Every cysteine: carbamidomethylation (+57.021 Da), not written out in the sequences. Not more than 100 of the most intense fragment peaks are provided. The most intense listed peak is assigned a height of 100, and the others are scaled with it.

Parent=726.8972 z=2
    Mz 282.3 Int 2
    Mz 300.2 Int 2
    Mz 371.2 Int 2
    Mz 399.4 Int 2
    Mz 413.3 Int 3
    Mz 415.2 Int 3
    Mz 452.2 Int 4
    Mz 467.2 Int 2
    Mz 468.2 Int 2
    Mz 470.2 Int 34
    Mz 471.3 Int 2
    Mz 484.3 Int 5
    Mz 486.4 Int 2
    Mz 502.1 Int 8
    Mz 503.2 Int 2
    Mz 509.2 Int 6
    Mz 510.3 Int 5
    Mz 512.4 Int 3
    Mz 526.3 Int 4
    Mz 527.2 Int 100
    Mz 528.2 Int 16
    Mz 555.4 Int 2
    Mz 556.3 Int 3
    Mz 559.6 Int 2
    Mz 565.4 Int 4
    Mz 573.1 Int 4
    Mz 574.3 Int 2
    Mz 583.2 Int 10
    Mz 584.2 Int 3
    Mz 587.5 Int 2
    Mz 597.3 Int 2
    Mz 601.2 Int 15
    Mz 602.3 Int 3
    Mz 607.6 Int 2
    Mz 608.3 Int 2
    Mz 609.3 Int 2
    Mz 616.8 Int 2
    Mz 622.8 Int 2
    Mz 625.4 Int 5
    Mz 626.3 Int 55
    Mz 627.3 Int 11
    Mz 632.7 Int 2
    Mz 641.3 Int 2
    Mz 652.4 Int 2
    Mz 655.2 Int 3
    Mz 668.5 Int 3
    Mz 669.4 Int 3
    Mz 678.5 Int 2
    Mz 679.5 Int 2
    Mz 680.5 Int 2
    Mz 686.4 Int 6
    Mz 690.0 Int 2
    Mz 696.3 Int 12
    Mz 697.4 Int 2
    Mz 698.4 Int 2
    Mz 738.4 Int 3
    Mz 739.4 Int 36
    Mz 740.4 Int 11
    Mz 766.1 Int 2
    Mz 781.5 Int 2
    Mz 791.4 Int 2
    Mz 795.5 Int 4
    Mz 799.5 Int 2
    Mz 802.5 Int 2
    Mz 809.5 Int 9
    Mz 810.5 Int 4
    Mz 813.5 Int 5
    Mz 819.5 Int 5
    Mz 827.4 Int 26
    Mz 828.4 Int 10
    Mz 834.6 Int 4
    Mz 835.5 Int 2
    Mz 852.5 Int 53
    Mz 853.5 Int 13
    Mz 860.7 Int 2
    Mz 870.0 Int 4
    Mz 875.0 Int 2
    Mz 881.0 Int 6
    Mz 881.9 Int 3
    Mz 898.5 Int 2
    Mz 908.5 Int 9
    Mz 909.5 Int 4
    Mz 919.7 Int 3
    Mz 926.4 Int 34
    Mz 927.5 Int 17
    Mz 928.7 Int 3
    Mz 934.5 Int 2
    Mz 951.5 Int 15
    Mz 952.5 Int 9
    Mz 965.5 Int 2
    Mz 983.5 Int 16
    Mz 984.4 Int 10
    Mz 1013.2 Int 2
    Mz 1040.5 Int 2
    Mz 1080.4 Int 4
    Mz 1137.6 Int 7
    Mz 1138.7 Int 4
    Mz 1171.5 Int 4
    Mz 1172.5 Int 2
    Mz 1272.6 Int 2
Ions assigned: y4 = 470.2 | y5 +G = 527.2 | y6 +V = 626.3 | y7 +L = 739.4 | y8 +I = 852.5 | y9 +V = 951.5 | y11 +GE = 1137.6 | b5 = 502.1 | b6 +V = 601.2 | b8 +IL = 827.4 | b9 +V = 926.4 | b10 +G = 983.5 | b11 +G = 1040.5 | b12 +M = 1171.5 | b13 +T = 1272.6 | y4-H2O = 452.2 | y5-H2O = 509.2 | y6-H2O = 608.3 | y9-NH3 = 934.5 | b6-H2O = 583.2 | b7-H2O = 696.3 | b8-H2O = 809.5 | b9-H2O = 908.5 | b10-H2O = 965.5 | a9 = 898.5 | y4 isotope = 471.3 | b5 isotope = 503.2 | y5 isotope = 528.2 | b6 isotope = 602.3 | y6 isotope = 627.3 | b7-H2O isotope = 697.4 | y7 isotope = 740.4 | b8-H2O isotope = 810.5 | b8 isotope = 828.4 | y8 isotope = 853.5 | b9-H2O isotope = 909.5 | b9 isotope = 927.5 | y9 isotope = 952.5 | b10 isotope = 984.4 | y11 isotope = 1138.7 | b12 isotope = 1172.5
Best match: SDIGEVILVGGMTR(+6) (0.99)
Modified residues: a heavy SILAC label on R14
Molecular formula: C55[13C]6H107N17O21S
Precursor mass error: +3.4 ppm
Intensity explained: 78%
Protein: Stress-70 protein, mitochondrial (HSPA9, P38646)
Residues: 378-391
Precursor neutral mass: 1451.780 Da

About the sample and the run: Sample organism: Homo sapiens. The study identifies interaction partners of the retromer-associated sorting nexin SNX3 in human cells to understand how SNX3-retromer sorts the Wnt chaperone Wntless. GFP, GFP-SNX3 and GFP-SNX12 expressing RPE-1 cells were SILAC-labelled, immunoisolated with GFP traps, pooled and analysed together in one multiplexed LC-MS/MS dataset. Sample conditions: strain: RPE-1; material: cell lysate; extract: GFP nanotrap immunoprecipitation; silac channels: GFP (light), GFP-SNX3 (medium), GFP-SNX12 (heavy). Protease for the digest: trypsin. Fragmentation was carried out by CID, with LTQ Orbitrap Velos as the instrument. Fragment m/z values are accurate only to about 0.5.